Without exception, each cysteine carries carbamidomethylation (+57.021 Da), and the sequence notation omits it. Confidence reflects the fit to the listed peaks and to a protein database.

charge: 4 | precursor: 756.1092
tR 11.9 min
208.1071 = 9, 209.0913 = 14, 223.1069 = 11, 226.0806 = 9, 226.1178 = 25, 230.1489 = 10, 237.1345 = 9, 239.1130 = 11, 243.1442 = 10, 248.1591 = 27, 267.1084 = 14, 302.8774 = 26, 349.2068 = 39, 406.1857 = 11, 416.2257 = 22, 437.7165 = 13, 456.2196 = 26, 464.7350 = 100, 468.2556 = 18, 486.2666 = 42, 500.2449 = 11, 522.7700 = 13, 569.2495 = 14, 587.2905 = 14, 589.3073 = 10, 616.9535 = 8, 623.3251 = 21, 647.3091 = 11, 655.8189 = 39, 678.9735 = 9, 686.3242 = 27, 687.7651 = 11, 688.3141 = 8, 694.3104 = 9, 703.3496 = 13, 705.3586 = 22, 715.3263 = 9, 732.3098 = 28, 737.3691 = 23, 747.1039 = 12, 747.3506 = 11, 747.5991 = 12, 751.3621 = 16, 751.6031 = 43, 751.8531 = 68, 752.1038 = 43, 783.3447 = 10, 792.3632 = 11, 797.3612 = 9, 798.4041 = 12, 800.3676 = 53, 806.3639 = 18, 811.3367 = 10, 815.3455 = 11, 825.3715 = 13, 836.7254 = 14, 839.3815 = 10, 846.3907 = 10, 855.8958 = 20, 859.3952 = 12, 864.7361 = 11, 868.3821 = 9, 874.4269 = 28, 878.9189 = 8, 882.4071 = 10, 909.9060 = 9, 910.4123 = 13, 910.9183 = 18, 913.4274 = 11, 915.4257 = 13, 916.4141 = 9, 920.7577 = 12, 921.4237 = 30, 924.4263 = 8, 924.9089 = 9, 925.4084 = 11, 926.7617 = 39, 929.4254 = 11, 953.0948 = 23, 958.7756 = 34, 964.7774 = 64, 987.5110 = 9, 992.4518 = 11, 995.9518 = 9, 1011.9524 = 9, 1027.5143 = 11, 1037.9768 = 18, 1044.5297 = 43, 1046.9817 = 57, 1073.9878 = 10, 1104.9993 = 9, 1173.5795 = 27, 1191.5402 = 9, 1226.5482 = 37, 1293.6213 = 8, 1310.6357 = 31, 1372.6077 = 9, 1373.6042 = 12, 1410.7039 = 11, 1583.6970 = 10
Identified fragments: 248.1591 -> y2+ +TK | 349.2068 -> y3+ +T | 486.2666 -> y4+ +H | 623.3251 -> y5+ +H | 737.3691 -> y6+ +N | 874.4269 -> y7+ +H | 437.7165 -> y7++ | 987.5110 -> y8+ +L | 1044.5297 -> y9+ +G | 522.7700 -> y9++ | 1173.5795 -> y10+ +E | 587.2905 -> y10++ | 1310.6357 -> y11+ +H | 655.8189 -> y11++ | 705.3586 -> y12++ +V | 798.4041 -> y14++ +SV | 1046.9817 -> y18++ | 864.7361 -> y22+++ | 926.7617 -> y23+++ +W | 964.7774 -> y24+++ +N | 243.1442 -> b2+ +KN | 464.7350 -> b7++ | 806.3639 -> b13++ | 855.8958 -> b14++ +V | 924.4263 -> b15++ +H | 958.7756 -> b24+++ | 230.1489 -> y2-H2O+ | 468.2556 -> y4-H2O+ | 1027.5143 -> y9-NH3+ | 647.3091 -> y11-NH3++ | 913.4274 -> y16-NH3++ | 1037.9768 -> y18-H2O++ | 226.1178 -> b2-NH3+ | 456.2196 -> b7-NH3++ | 797.3612 -> b13-H2O++ | 915.4257 -> b15-H2O++ | 751.3621 -> parent-H2O++++ | 751.6031 -> parent-NH3++++ | 237.1345 -> VH internal | 239.1130 -> HT internal | 267.1084 -> HE internal | 500.2449 -> VERN(deam) internal | 751.8531 -> parent-NH3++++ isotope | 752.1038 -> parent-NH3++++ 2nd isotope
Hits:
  KNWVERN(deam)SYSCSVVHEGLHNHHTTK with an M+1 precursor | 0.85
PTMs: deamidation on N7; Molecular formula: C129H194N42O41S; Explained intensity: 60%; Neutral mass: 3020.408 Da (M+1 peak)

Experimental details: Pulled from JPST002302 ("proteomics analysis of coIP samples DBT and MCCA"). The sample is from Mus musculus. Conditions of this sample: genotype: wild type; treatment: anti-MCCA antibody pull-down. Peptides were generated by digestion with trypsin. Run on Q Exactive, fragmented with HCD.